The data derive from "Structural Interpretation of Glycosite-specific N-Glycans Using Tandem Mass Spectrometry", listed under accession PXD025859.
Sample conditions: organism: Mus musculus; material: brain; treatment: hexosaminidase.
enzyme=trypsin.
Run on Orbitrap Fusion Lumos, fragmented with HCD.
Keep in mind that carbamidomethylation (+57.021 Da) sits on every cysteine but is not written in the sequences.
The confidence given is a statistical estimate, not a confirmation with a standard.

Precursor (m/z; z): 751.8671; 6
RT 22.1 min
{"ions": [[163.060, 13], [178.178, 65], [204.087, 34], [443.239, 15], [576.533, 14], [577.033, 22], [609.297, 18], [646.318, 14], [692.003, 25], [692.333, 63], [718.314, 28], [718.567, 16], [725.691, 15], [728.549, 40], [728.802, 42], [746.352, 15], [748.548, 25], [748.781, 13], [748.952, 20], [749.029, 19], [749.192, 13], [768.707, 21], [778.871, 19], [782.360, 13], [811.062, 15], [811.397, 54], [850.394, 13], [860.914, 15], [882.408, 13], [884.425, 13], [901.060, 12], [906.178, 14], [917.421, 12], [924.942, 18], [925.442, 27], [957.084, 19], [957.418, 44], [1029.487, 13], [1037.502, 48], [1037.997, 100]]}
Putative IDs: unassigned
Precursor neutral mass: 4505.159 Da